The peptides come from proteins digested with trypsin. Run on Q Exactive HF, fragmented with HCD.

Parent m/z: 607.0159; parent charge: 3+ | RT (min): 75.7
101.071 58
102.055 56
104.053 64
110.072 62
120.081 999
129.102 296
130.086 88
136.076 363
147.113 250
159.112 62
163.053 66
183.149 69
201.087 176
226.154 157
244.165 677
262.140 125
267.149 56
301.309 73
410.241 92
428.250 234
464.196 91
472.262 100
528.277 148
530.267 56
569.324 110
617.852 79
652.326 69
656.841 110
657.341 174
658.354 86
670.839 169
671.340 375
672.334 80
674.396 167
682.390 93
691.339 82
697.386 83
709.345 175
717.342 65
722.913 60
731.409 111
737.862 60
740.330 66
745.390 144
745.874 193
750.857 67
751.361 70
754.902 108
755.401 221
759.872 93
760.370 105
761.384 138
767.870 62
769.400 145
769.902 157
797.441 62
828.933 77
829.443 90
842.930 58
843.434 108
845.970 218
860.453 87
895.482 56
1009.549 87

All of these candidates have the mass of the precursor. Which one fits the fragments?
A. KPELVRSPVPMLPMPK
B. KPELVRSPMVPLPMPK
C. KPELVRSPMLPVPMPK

The peptide is KPELVRSPMVPLPMPK (B). Series b and y, matched ions: 10 for A, 12 for B and 9 for C.

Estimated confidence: secure, 99%
Explained peaks: imm E at 102.055; imm M at 104.053; y1-H2O at 129.102; y1-NH3 at 130.086; y1 at 147.113; b2 at 226.154; y2 at 244.165; y4 at 472.262; b10^2 at 569.324; b11^2 at 617.852; b12^2 at 674.396; y6 at 682.390; b13^2 at 722.913; y14^2 at 797.441; y15^2 at 845.970; y8-NH3 at 895.482; y9 at 1009.549